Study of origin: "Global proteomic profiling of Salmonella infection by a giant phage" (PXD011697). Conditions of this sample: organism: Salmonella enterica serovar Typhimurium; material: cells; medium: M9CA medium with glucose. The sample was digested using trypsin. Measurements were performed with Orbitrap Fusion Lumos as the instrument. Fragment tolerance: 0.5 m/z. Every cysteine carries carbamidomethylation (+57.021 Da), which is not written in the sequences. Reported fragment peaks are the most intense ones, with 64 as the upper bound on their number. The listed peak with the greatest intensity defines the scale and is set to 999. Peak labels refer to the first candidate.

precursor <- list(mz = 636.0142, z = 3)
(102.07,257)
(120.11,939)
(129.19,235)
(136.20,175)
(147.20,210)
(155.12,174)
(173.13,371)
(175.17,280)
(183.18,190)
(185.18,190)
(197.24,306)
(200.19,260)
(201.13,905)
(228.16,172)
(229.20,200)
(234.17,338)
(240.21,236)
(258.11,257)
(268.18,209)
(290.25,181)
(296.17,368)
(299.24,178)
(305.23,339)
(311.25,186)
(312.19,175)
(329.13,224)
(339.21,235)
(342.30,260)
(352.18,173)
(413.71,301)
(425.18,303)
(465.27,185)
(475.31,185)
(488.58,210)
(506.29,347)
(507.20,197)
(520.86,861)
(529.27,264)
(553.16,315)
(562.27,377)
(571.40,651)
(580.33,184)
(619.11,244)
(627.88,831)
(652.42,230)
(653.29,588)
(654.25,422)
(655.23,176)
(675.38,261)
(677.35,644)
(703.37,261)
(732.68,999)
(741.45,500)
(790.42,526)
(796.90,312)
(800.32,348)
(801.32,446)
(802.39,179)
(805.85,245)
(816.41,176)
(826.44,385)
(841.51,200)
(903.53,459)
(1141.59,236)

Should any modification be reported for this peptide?
Yes, namely cyclisation to pyroglutamate on the N-terminus.

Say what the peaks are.
y_1 +K 147.20, y_2 +S 234.17, y_3 +A 305.23, y_5 +GI 475.31, y_6 +S 562.27, y_7 +L 675.38, y_8 +D 790.42, y_9 +L 903.53, y_10^2 +H 520.86, y_11 +T 1141.59, y_11^2 571.40, y_12^2 +L 627.88, y_13^2 +V 677.35, y_14^2 +Q 741.45, y_15^2 +E 805.85, y_16^2 +A 841.51, b_3 +(pyro)-QLA 296.17, b_4 +E 425.18, b_5 +Q 553.16, b_6 +V 652.42, b_15^2 801.32, y_1-18 129.19, a_2 197.24, a_3 268.18

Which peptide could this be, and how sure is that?
* (pyro)-QLAEQVLTHLDLSGIASK 0.99

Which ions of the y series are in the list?
y1, y2, y3, y5, y6, y7, y8, y9, y10, y11, y12, y13, y14, y15 and y16.